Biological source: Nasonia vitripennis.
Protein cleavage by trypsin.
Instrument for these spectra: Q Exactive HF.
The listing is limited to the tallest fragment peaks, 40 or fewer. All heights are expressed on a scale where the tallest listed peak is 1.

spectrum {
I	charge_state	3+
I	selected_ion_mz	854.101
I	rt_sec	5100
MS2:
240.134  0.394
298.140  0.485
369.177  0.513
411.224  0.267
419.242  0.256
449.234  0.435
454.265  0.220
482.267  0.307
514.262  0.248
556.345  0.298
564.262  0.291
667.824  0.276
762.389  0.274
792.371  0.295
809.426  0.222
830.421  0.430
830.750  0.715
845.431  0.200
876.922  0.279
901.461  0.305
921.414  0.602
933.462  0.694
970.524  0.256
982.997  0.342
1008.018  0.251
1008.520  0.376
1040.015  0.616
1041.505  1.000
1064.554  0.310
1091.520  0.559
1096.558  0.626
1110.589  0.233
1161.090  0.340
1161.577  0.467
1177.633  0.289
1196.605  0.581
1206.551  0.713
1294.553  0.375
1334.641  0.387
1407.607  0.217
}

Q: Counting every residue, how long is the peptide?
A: The peptide is 24 residues long.

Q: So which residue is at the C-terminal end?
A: Lysine, K.

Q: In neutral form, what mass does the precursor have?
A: M = (m/z − 1.00728) × 3 = 2559.281 Da.

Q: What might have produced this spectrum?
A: APAELNVLM(ox)SAIKDGIEEVDNSTK (99%)

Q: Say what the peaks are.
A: y4 (449.234), y5 (564.262), y7 (792.371), y8 (921.414), y10 (1091.520), y11 (1206.551), y12 (1334.641), y12++ (667.824), y16++ (876.922), y17++ (933.462), y18++ (982.997), y19++ (1040.015), y20++ (1096.558), y21++ (1161.090), y22++ (1196.605), y23+++ (830.421), b3 (240.134), b4 (369.177), y17-CH4SO++ (901.461), y19-CH4SO++ (1008.018), y20-CH4SO++ (1064.554), internal PAE (298.140), internal PAEL (411.224), y23+++ 13C (830.750), y19-CH4SO++ 13C (1008.520)